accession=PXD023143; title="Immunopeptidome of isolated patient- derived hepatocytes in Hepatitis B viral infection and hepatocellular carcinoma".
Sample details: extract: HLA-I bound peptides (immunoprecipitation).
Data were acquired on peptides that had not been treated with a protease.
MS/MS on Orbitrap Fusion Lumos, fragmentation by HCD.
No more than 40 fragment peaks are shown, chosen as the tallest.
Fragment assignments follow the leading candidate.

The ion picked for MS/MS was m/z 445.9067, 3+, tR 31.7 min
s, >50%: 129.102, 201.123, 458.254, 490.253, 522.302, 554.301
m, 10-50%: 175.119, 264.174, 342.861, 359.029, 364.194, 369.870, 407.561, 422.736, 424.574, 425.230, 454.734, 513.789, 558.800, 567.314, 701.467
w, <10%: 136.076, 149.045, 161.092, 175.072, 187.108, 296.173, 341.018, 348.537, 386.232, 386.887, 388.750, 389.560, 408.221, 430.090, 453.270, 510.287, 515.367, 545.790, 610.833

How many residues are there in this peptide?
It contains 11 residues.

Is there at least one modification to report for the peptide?
Yes; oxidation on M8.

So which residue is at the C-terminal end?
Arginine, i.e. R.

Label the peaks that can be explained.
- y1, 175.119
- a2, 201.123
- y4-CH4SO²⁺, 264.174
- y4²⁺, 296.173
- y9³⁺, 369.870
- y10³⁺, 407.561
- y7-CH4SO²⁺, 422.736
- prec-CH4SO³⁺, 424.574
- y7²⁺, 454.734
- y8-CH4SO²⁺, 458.254
- y8²⁺, 490.253
- y9-CH4SO²⁺, 522.302
- y9-NH3²⁺, 545.790
- y9²⁺, 554.301

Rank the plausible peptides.
#1 DIKASTEM(ox)RLR [0.99]